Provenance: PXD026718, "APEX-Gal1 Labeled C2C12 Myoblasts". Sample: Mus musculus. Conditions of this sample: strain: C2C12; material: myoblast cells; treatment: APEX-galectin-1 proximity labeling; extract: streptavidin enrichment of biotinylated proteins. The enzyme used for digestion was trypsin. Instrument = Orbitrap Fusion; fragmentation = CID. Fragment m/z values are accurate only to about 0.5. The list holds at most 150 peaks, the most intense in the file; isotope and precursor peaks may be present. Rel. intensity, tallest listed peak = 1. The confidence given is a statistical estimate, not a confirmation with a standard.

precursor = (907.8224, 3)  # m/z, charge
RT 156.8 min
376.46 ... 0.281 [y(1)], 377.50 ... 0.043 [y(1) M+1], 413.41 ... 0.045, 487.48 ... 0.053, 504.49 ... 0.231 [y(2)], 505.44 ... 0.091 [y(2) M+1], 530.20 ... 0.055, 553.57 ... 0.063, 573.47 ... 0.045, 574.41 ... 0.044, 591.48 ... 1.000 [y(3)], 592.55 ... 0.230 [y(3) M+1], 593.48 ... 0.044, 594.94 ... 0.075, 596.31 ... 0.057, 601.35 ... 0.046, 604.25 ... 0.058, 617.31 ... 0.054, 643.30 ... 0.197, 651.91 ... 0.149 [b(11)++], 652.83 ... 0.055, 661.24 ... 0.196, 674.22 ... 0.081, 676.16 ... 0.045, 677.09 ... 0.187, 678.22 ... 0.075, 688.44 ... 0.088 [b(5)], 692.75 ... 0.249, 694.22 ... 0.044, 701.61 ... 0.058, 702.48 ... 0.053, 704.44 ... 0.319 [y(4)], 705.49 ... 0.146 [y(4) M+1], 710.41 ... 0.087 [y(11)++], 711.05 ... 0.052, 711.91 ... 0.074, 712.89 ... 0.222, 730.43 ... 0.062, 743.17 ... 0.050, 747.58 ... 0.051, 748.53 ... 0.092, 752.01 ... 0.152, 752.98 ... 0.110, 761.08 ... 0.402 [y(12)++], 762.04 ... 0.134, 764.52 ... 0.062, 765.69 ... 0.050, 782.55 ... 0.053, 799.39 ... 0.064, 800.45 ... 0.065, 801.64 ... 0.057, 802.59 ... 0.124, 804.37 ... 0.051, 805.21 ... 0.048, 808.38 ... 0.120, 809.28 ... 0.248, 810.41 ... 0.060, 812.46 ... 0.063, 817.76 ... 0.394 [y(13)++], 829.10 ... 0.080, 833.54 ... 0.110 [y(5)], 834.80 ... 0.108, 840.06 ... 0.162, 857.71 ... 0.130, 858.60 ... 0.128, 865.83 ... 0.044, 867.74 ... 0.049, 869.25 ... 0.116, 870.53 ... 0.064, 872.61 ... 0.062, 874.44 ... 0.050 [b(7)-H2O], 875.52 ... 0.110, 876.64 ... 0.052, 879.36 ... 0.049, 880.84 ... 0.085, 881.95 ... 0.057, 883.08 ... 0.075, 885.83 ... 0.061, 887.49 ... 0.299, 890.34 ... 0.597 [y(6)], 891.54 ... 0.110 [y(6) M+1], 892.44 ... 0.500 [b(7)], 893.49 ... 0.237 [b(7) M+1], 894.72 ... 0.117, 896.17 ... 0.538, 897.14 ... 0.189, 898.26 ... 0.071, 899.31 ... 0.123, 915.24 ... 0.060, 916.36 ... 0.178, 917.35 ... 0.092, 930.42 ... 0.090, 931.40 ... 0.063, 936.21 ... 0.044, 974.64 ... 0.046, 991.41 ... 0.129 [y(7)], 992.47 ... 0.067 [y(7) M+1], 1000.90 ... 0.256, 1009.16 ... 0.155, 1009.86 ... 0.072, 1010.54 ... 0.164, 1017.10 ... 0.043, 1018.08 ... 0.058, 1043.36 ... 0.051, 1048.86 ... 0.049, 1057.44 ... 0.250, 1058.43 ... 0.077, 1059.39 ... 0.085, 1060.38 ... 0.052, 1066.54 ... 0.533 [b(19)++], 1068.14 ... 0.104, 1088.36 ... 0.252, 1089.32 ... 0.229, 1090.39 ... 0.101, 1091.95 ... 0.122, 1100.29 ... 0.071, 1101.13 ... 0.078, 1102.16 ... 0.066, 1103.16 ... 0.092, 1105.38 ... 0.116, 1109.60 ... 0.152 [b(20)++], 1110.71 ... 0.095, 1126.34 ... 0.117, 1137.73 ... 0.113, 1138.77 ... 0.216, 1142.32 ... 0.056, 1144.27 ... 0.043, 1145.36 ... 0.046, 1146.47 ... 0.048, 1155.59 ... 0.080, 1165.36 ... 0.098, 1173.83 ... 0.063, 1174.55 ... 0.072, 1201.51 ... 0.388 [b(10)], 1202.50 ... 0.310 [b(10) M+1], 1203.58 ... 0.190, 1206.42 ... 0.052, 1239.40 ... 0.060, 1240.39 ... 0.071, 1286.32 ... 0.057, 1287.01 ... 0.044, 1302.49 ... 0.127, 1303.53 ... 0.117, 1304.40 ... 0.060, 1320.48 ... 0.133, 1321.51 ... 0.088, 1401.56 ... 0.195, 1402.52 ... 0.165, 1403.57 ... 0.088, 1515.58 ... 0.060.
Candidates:
  WILQM(+15.99)GFPVITVNTNTGEISQK(+229.16) | 98%
Modified residues: oxidation on M5 and a TMT 6/10/11-plex tag on K22
Formula: C120[13C]4H198N29[15N]O36S
Error: +1.6 ppm
Share of listed intensity explained: 35%
Bond coverage: 12 of 21
Precursor neutral mass: 2720.445 Da
Residues the ladder does not order: W1-M5, G6-F7, P8-V9, V12-N15